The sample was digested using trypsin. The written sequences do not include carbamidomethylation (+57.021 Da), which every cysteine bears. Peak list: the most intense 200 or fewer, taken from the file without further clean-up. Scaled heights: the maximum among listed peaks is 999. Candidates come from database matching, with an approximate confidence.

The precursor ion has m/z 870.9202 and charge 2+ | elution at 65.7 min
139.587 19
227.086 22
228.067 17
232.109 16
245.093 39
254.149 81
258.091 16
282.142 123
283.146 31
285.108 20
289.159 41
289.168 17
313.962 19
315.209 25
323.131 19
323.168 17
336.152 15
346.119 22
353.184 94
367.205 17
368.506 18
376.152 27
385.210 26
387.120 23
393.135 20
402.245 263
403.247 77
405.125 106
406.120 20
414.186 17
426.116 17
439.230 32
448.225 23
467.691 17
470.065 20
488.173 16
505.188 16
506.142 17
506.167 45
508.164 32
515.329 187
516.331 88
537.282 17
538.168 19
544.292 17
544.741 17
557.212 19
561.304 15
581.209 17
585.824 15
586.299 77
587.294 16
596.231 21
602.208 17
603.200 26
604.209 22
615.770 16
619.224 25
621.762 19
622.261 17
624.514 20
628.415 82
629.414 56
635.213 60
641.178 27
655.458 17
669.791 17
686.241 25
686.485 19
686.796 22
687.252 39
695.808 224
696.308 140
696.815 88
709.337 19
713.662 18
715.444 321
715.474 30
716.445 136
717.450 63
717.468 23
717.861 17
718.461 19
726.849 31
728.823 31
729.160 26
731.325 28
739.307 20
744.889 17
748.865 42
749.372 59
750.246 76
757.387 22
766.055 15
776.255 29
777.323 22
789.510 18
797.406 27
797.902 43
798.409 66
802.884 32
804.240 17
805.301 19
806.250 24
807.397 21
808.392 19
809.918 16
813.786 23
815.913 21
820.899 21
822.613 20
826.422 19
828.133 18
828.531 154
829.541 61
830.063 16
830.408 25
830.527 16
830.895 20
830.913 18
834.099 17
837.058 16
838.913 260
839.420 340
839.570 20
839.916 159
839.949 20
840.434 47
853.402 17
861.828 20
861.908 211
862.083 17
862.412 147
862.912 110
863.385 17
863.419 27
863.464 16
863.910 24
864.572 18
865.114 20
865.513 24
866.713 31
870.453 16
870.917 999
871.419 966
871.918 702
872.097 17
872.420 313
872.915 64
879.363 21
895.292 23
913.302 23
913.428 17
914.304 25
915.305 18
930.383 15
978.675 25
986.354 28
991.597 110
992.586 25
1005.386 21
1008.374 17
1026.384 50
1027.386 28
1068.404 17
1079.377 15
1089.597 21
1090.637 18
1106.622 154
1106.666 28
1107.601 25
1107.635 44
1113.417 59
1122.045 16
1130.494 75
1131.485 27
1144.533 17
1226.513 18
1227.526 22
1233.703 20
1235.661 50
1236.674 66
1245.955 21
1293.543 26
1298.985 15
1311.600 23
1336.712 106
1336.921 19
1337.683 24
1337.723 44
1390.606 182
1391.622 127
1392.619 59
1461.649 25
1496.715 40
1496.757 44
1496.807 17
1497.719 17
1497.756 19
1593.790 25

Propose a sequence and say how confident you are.
M[Oxidation]PCTEDYLSLILNR (near certain, 99%)

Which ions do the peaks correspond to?
289.16 y2 | 402.25 y3 | 515.33 y4 | 628.42 y5 | 715.44 y6 | 828.53 y7 | 991.60 y8 | 1106.62 y9 | 1235.66 y10 | 1336.71 y11 | 1496.76 y12 | 748.87 y12²⁺ | 1593.79 y13 | 797.41 y13²⁺ | 245.09 b2 | 405.13 b3 | 506.17 b4 | 635.21 b5 | 750.25 b6 | 913.30 b7 | 1026.38 b8 | 1113.42 b9 | 1226.51 b10 | 1089.60 y9-NH3 | 227.09 b2-H2O | 387.12 b3-H2O | 686.24 b6-CH4SO | 895.29 b7-H2O | 1008.37 b8-H2O | 838.91 precursor-CH4SO²⁺ | 861.91 precursor-H2O²⁺ | 870.92 precursor²⁺ | 258.09 internal-PC | 403.25 y3+i | 516.33 y4+i | 629.41 y5+i | 716.45 y6+i | 717.45 y6+2i | 749.37 y12²⁺+i | 797.90 y13²⁺+i | 798.41 y13²⁺+2i | 829.54 y7+i | 839.42 precursor-CH4SO²⁺+i | 839.92 precursor-CH4SO²⁺+2i | 862.41 precursor-H2O²⁺+i | 862.91 precursor-H2O²⁺+2i | 863.42 precursor-H2O²⁺+3i | 871.42 precursor²⁺+i | 871.92 precursor²⁺+2i | 872.42 precursor²⁺+3i | 914.30 b7+i | 915.31 b7+2i | 1027.39 b8+i | 1107.64 y9+i | 1227.53 b10+i | 1236.67 y10+i | 1337.72 y11+i | 1497.76 y12+i

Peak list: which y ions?
y2, y3, y4, y5, y6, y7, y8, y9, y10, y11, y12 and y13.

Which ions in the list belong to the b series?
b2, b3, b4, b5, b6, b7, b8, b9 and b10.

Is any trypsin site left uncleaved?
None present.